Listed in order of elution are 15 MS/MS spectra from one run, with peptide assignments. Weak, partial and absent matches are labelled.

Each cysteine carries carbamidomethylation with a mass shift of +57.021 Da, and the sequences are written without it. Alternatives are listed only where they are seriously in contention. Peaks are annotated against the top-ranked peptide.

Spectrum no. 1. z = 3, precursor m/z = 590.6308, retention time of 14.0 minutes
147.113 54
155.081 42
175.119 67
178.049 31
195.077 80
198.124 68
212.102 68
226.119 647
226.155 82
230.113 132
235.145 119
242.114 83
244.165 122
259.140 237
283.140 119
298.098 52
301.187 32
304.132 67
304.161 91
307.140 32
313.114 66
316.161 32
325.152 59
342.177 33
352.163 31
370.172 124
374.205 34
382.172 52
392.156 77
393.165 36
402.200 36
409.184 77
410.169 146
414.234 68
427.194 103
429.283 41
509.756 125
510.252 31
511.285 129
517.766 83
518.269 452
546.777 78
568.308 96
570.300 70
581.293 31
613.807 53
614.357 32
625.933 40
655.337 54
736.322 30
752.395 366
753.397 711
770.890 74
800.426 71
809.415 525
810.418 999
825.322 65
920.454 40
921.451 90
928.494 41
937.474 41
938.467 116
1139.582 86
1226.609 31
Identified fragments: [(147.113, "y1"), (212.102, "b2-H2O"), (230.113, "b2"), (259.140, "a3"), (429.283, "y4"), (570.300, "y12²⁺"), (613.807, "y13²⁺"), (614.357, "y6"), (770.890, "y17²⁺"), (800.426, "y8"), (928.494, "y10"), (1139.582, "y12"), (1226.609, "y13")]
Candidate: TQGSGLSPNGAGEGQGPKK
Reliability: good, 85%
Next best: TQGSGLSPNGAGEGQGKPK, speculative, 5%
The peaks leave doubt about the order of one residue pair.
Modified residues: none
Monoisotopic mass: 1768.8704 Da
Explained intensity: 13%
Source protein: Bifunctional glutamate/proline--tRNA ligase (EPRS1, A0AAA9TMZ2)
Neutral mass: 1768.871 Da

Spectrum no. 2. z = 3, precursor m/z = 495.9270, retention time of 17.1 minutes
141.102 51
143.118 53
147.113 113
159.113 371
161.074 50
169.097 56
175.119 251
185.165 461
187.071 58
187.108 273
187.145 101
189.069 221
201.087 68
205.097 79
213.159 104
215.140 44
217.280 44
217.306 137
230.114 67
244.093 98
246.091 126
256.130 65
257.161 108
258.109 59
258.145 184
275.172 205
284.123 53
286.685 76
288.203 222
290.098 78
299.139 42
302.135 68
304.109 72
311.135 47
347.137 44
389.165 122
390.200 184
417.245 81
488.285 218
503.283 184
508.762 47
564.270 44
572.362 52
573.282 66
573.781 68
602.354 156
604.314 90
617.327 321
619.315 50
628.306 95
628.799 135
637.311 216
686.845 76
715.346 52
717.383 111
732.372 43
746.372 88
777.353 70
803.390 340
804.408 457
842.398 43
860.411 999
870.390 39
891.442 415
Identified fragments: [(175.119, "y1"), (185.165, "a2"), (213.159, "b2"), (286.685, "y4²⁺"), (288.203, "y2"), (508.762, "y8²⁺"), (564.270, "y9-H2O²⁺"), (572.362, "y4"), (573.282, "y9²⁺"), (573.781, "y9²⁺ iso1"), (628.306, "y10-H2O²⁺"), (628.799, "y10-NH3²⁺"), (637.311, "y10²⁺"), (686.845, "y11²⁺")]
Candidate: LVQEAEEDQRIR
Reliability: firm, 99%
Modified residues: none
Monoisotopic mass: 1484.7583 Da
Explained intensity: 21%
Source protein: Olfactomedin like 1 (OLFML1, F1N583)
Neutral mass: 1484.759 Da
Probably co-isolated: MGGEEAEIR/2 at m/z 496.23, with b2 189.069, b3 246.091, y3 417.245, y4 488.285, y5 617.327, y6 746.372, y7 803.390, y8 860.411

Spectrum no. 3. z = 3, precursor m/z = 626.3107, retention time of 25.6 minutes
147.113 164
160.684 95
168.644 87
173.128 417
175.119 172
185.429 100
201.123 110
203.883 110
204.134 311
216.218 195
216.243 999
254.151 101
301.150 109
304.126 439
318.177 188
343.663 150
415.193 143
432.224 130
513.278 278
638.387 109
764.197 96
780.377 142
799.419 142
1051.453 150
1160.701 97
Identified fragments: [(147.113, "y1"), (204.134, "y2"), (301.150, "y3-NH3"), (318.177, "y3"), (343.663, "b5²⁺"), (415.193, "y4-NH3"), (432.224, "y4"), (780.377, "b13²⁺")]
Candidate: ERRDEIATMETINNGK
Reliability: good, 90%
Modified residues: none
Monoisotopic mass: 1875.9109 Da
Explained intensity: 27%
Source protein: 4-trimethylaminobutyraldehyde dehydrogenase (ALDH9A1, Q2KJH9)
Neutral mass: 1875.910 Da

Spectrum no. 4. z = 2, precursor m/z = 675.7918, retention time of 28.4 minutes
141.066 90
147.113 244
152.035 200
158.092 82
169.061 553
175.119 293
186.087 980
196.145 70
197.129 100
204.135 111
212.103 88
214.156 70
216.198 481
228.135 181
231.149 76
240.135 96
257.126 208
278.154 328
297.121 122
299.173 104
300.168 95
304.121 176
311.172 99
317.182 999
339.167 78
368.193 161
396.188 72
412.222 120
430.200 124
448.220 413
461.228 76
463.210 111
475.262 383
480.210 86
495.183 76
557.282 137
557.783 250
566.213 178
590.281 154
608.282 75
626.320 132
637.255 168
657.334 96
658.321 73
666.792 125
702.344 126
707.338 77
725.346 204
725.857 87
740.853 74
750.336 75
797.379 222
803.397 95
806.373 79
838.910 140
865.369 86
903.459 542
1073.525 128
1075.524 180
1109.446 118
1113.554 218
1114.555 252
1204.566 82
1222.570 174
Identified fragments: [(158.092, "y1-NH3"), (175.119, "y1"), (214.156, "a2"), (339.167, "b3-H2O"), (495.183, "y3"), (566.213, "y4"), (637.255, "y5"), (666.792, "precursor-H2O²⁺"), (750.336, "y6"), (865.369, "y7"), (1109.446, "y9")]
Candidate: QLDEDLAACCR
Reliability: good, 90%
Modified residues: only the fixed ones
Monoisotopic mass: 1349.5704 Da
Explained intensity: 11%
Source protein: 2',3'-cyclic-nucleotide 3'-phosphodiesterase (CNP, P06623)
Neutral mass: 1349.569 Da

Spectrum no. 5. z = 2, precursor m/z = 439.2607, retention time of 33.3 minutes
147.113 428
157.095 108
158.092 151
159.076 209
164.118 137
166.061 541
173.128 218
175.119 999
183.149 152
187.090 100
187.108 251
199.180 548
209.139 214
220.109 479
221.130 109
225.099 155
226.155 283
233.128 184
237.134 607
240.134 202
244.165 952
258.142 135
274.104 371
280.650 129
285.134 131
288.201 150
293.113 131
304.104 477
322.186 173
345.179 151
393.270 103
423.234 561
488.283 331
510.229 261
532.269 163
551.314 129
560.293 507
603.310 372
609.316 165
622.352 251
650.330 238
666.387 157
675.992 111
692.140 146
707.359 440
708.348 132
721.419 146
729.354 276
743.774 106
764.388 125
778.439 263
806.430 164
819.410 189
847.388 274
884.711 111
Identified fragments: [(147.113, "y1"), (157.095, "b2"), (258.142, "y3-NH3"), (551.314, "y5"), (622.352, "y6"), (721.419, "y7"), (778.439, "y8")]
Candidate: VGVALYGAK
Reliability: good, 90%
Modified residues: none
Monoisotopic mass: 876.5069 Da
Explained intensity: 10%
Source protein: von Willebrand factor A domain-containing protein 2 (VWA2, A0AAA9SUQ2)
Neutral mass: 876.507 Da
Probably co-isolated: VHSADVFHTFR/3 at m/z 439.22, with y1 175.119, b2 237.134, y2 322.186, y3 423.234, b5 510.229, y4 560.293, y5 707.359

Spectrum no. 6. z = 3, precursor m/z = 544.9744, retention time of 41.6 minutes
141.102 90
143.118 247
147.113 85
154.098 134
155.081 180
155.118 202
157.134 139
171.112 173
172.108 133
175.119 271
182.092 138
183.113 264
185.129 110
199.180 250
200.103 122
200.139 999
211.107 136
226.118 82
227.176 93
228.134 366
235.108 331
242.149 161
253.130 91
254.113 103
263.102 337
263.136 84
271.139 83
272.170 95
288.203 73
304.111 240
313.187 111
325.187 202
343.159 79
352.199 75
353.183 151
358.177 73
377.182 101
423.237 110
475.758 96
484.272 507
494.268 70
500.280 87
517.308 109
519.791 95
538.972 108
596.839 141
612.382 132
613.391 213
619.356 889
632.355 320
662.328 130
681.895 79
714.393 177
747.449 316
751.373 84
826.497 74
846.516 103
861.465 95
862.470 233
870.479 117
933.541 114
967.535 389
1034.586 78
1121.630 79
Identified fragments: [(172.108, "a2"), (175.119, "y1"), (182.092, "b2-H2O"), (200.103, "b2"), (242.149, "internal-AAV"), (253.130, "b3-H2O"), (254.113, "b3-NH3"), (271.139, "b3"), (313.187, "internal-AAVA"), (352.199, "b4-H2O"), (353.183, "b4-NH3"), (423.237, "b5-H2O"), (494.268, "b6-H2O"), (538.972, "precursor-H2O³⁺"), (596.839, "y11²⁺"), (619.356, "y5"), (632.355, "y12²⁺"), (681.895, "y13²⁺"), (747.449, "y6"), (846.516, "y7"), (933.541, "y8"), (1034.586, "y9"), (1121.630, "y10")]
Candidate: QAAVAASTSVKPIFSR
Reliability: firm, 99%
Modified residues: none
Monoisotopic mass: 1631.8995 Da
Explained intensity: 33%
Source protein: NADH dehydrogenase [ubiquinone] 1 alpha subcomplex subunit 6 (NDUFA6, Q02366)
Neutral mass: 1631.901 Da

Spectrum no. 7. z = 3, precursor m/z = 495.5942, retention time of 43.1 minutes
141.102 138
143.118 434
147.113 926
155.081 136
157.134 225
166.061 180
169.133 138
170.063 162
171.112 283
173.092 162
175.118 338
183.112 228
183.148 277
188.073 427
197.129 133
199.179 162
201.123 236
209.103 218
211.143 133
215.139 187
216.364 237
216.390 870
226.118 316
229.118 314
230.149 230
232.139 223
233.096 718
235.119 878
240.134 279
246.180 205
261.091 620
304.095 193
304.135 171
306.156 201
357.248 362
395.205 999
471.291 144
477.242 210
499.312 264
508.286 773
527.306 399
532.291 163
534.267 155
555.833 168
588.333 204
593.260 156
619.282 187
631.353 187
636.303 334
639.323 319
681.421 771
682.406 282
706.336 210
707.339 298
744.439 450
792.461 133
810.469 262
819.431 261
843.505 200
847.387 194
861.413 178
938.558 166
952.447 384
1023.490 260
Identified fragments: [(147.113, "y1"), (230.149, "y2-H2O"), (499.312, "a4"), (527.306, "b4"), (619.282, "y6-NH3"), (636.303, "y6"), (707.339, "y7"), (861.413, "y9")]
Candidate: RLWAPGPAAADMTK
Reliability: good, 90%
Modified residues: none
Monoisotopic mass: 1483.7606 Da
Explained intensity: 14%
Source protein: Cytosol aminopeptidase (LAP3, P00727)
Neutral mass: 1483.761 Da
Probably co-isolated: IDPHAPSEMLYGR/3 at m/z 495.91, with y1 175.118, b2 229.118, y2 232.139, y3 395.205, y4 508.286, b5 534.267, y5 639.323, y9 1023.490

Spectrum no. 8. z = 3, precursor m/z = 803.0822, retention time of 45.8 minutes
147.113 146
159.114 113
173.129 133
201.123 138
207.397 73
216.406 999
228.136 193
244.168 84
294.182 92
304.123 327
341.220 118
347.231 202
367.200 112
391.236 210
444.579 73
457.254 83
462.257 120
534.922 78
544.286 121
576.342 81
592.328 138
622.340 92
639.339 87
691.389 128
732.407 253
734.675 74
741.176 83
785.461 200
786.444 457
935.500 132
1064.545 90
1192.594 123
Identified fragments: [(341.220, "b3"), (592.328, "b5"), (691.389, "b6"), (732.407, "y6")]
Candidate: LVQNHVPSYPFHQQPPTYVR
Reliability: tentative, 60%
Neutral mass: 2406.225 Da

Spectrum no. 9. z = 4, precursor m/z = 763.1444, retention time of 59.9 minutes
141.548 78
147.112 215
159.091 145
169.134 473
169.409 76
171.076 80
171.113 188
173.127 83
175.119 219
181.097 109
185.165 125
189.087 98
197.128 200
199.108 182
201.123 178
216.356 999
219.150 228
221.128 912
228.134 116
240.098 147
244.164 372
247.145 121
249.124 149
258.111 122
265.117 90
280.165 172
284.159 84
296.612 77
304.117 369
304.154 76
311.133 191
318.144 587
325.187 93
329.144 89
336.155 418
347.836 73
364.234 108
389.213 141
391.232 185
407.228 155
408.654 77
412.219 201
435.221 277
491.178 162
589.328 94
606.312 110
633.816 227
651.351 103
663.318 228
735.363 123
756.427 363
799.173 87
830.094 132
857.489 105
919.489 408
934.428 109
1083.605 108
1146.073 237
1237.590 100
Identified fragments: [(147.112, "y1"), (171.076, "b2-H2O"), (189.087, "b2"), (318.144, "b3-H2O"), (325.187, "internal-VQP"), (336.155, "b3"), (391.232, "y3"), (407.228, "a4"), (435.221, "b4"), (589.328, "y5"), (919.489, "y8"), (1146.073, "y22²⁺")]
Candidate: TSFVQPVPGEGMRPSLAAPAHTTQPTPFK
Reliability: good, 90%
Modified residues: none
Monoisotopic mass: 3048.5491 Da
Explained intensity: 24%
Source protein: E3 SUMO-protein ligase RanBP2 (RANBP2, A0A3Q1LLS4)
Neutral mass: 3048.548 Da

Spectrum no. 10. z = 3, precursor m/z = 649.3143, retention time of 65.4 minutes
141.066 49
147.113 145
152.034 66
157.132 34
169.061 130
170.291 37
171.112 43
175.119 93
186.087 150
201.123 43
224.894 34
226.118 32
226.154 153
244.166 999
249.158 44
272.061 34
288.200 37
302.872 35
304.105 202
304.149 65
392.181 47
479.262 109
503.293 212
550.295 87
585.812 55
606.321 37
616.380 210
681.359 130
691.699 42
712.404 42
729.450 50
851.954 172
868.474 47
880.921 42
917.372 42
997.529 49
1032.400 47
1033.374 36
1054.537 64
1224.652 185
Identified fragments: [(169.061, "b2-NH3"), (175.119, "y1"), (186.087, "b2"), (288.200, "y2"), (503.293, "y4"), (616.380, "y5"), (729.450, "y6"), (880.921, "y15²⁺")]
Candidate: GQPSNKEDMDDLLSQLR
Reliability: good, 90%
Modified residues: none
Monoisotopic mass: 1944.9211 Da
Explained intensity: 22%
Source protein: Nucleoprotein TPR (TPR, A0AAA9T4R9)
Neutral mass: 1944.921 Da

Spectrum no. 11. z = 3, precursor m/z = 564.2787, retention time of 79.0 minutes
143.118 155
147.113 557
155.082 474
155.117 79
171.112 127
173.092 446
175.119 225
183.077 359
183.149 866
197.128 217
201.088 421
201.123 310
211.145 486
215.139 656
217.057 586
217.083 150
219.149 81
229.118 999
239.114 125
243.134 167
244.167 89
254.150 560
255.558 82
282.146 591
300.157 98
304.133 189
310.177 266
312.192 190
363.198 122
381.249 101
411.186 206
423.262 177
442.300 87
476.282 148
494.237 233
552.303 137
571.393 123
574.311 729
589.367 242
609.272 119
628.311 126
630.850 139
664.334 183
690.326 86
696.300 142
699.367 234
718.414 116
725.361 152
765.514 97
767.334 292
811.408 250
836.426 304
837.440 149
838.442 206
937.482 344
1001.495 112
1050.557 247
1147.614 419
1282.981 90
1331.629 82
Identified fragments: [(175.119, "y1"), (239.114, "a2"), (363.198, "y3"), (494.237, "b4"), (609.272, "y5"), (664.334, "b6"), (696.300, "y6"), (767.334, "y7"), (811.408, "b7")]
Candidate: HENILGFIASDMTSR
Reliability: good, 90%
Modified residues: none
Monoisotopic mass: 1689.8145 Da
Explained intensity: 11%
Source protein: Activin receptor type-1 (ACVR1, Q28041)
Neutral mass: 1689.814 Da
Probably co-isolated: EAVELPLTHFELYK/3 at m/z 563.63, with y1 147.113, b2 201.088, b3 300.157, y2 310.177, y3 423.262, y4 552.303, y5 699.367, y6 836.426, y7 937.482, y8 1050.557, y9 1147.614

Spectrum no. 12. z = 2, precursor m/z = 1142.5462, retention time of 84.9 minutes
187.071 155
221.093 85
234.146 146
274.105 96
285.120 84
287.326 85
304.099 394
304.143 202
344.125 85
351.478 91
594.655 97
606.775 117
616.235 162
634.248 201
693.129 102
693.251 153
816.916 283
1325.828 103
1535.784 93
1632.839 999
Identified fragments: [(187.071, "internal-GE"), (221.093, "b2"), (234.146, "y2"), (274.105, "internal-GES"), (634.248, "b7-H2O"), (816.916, "y14²⁺"), (1535.784, "y13"), (1632.839, "y14")]
Candidate: GYGESSAPPEIEEYSLEVLSK
Reliability: tentative, 60%
Neutral mass: 2283.078 Da

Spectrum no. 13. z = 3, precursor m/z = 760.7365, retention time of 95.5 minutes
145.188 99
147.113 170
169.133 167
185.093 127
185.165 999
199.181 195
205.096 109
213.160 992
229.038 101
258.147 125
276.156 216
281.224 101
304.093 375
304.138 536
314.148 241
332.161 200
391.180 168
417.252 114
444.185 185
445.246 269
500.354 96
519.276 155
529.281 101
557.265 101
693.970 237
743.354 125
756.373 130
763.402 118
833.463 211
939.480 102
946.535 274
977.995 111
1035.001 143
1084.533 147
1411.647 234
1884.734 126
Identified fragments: [(147.113, "y1"), (185.093, "internal-PS"), (185.165, "a2"), (205.096, "internal-GF"), (213.160, "b2"), (258.147, "y2-H2O"), (276.156, "y2"), (314.148, "internal-PSF-H2O"), (332.161, "internal-PSF"), (391.180, "y3"), (445.246, "internal-LPSF"), (519.276, "y4"), (763.402, "y6"), (977.995, "y18²⁺"), (1411.647, "y13")]
Candidate: VILPSFLVSGGDGFQMIKDEK
Reliability: good, 90%
Modified residues: none
Monoisotopic mass: 2279.1872 Da
Explained intensity: 54%
Source protein: 5'-nucleotidase (NT5E, Q05927)
Neutral mass: 2279.188 Da

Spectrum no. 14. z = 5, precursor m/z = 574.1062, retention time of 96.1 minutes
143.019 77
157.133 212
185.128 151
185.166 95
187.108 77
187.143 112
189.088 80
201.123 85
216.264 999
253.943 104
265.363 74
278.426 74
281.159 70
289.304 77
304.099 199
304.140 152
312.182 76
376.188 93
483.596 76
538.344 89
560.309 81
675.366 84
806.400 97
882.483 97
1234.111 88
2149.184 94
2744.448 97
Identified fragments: [(157.133, "a2"), (185.128, "b2"), (312.182, "y2"), (538.344, "y4"), (560.309, "b5"), (882.483, "y7")]
Candidate: LALDFFQQITTGVHYIHSEQLIHR
Reliability: tentative, 60%
Neutral mass: 2865.495 Da

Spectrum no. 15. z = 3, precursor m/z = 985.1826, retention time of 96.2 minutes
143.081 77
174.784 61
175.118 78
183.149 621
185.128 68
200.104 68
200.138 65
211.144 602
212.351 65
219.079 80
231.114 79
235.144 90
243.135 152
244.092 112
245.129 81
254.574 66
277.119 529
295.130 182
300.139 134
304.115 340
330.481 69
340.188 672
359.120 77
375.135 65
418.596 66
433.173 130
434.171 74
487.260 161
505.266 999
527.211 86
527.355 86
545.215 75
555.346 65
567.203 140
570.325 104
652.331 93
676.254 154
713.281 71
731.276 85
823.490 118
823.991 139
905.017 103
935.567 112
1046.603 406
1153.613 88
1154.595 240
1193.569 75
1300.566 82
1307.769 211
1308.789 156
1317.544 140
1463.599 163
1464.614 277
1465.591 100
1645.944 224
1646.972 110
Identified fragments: [(175.118, "y1"), (219.079, "b2"), (300.139, "b3-H2O"), (433.173, "b4"), (676.254, "b6"), (823.490, "y16²⁺"), (823.991, "y16²⁺ iso1"), (905.017, "y17²⁺"), (935.567, "y9"), (1046.603, "y20²⁺"), (1307.769, "y12")]
Candidate: MSVDQDWPSVYPVAAPFKPSAVPLPVR
Reliability: good, 90%
Modified residues: none
Monoisotopic mass: 2952.5208 Da
Explained intensity: 17%
Source protein: Small ribosomal subunit protein mS35 (MRPS35, Q2YDF6)
Neutral mass: 2952.526 Da

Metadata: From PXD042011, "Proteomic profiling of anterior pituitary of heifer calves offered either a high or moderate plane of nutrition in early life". Taxonomy: Bos taurus. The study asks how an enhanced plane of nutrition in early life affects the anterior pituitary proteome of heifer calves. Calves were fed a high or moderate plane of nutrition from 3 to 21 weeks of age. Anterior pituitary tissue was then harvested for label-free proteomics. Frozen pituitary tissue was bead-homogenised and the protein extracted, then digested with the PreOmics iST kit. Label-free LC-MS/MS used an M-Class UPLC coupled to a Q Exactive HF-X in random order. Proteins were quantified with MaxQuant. Experimental condition: material: anterior pituitary; time: 21 weeks of age. Protease for the digest: trypsin. Fragmented using HCD.